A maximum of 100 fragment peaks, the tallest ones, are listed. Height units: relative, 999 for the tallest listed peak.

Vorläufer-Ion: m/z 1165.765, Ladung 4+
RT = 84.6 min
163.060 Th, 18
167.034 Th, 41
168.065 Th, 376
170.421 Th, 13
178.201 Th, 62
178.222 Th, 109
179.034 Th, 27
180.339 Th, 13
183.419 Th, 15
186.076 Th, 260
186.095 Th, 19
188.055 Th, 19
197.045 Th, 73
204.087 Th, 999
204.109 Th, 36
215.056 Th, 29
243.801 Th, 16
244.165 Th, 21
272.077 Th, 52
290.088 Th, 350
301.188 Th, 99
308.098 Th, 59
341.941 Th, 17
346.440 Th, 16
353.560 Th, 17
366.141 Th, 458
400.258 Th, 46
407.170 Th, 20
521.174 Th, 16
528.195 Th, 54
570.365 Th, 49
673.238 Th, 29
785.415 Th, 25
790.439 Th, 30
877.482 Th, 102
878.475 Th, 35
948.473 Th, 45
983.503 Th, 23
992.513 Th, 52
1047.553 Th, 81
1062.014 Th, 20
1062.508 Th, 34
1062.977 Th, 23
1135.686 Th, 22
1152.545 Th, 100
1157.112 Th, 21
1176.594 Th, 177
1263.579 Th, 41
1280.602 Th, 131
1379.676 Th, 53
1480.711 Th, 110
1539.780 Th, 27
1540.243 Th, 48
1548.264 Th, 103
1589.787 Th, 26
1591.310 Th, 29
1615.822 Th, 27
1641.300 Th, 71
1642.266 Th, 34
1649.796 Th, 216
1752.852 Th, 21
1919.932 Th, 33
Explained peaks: [(244.165, "y2"), (301.188, "y3"), (400.258, "y4"), (570.365, "y6"), (790.439, "y8"), (877.482, "y9"), (992.513, "y10"), (1152.545, "y11"), (1280.602, "y12"), (1379.676, "y13"), (1480.711, "y14"), (1919.932, "y18"), (785.415, "b7"), (948.473, "b8"), (1047.553, "b9"), (1176.594, "b10"), (1615.822, "b14"), (1263.579, "b22++"), (168.065, "HexNAc-2H2O oxonium"), (186.076, "HexNAc-H2O oxonium"), (204.087, "HexNAc oxonium"), (290.088, "NeuGc-H2O oxonium"), (308.098, "NeuGc oxonium"), (366.141, "HexHexNAc oxonium"), (528.195, "Hex2HexNAc oxonium"), (1548.264, "Y0++"), (1649.796, "Y1++")]
Top candidate: LSVDKNQYVEPEN(HexNAc3Hex4NeuGc1)VTVQC(cam)DSGYGIVGPK [highly likely]
Matched intensity: 79% | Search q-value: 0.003 | Precursor neutral mass: 4659.031 Da | Residues whose order the peaks leave open: L1-Q7, P11-V14, G21-Y22, G23-I24, P27-K28

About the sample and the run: The sample originates from Macaca mulatta. Proteins were cut into peptides with trypsin. The instrument was Orbitrap Fusion Lumos, and the fragmentation method was HCD.